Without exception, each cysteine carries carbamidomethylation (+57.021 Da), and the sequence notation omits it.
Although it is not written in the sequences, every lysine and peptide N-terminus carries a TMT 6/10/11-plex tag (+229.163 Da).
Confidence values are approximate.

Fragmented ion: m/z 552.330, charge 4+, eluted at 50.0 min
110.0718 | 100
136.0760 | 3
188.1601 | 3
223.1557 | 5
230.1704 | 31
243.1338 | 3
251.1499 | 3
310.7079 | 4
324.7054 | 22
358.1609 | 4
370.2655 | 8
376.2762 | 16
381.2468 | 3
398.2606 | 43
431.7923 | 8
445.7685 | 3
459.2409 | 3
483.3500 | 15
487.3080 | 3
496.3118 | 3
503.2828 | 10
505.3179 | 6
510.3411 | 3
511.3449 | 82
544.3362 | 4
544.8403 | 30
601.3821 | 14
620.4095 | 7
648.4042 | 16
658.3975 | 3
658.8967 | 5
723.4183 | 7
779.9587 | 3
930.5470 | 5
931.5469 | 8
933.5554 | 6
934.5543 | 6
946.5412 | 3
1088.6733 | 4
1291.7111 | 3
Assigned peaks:
- y1, 376.2762
- y2, 505.3179
- y3(2+), 431.7923
- y4(2+), 496.3118
- y5, 1088.6733
- y5(2+), 544.8403
- y6(2+), 601.3821
- y7(2+), 658.8967
- y8(2+), 723.4183
- y9(2+), 779.9587
- b2, 398.2606
- b3, 511.3449
- b4, 648.4042
- b4(2+), 324.7054
- b5(2+), 381.2468
- b6(2+), 445.7685
- b7(2+), 503.2828
- y2-18, 487.3080
- y12-18(2+), 931.5469
- a2, 370.2655
- a3, 483.3500
- a4, 620.4095
- LH-28 internal, 223.1557
- IE internal, 243.1338
- LH internal, 251.1499
- IED internal, 358.1609
- imm(H), 110.0718
- tag ion, 230.1704
Peptide: PALHIEDLPEKEK - 90%
Modifications: only the fixed ones
Chemical formula: C92[13C]12H171N20[15N]3O28
Calculated monoisotopic mass: 2205.2978 Da
Intensity explained: 91%
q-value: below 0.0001
Measured neutral mass: 2205.291 Da

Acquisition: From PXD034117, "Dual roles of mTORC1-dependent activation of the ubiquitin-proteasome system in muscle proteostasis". The biological material was derived from Mus musculus. Experimental condition: material: skeletal muscle. The proteins were cleaved with trypsin. Instrument = Q Exactive HF.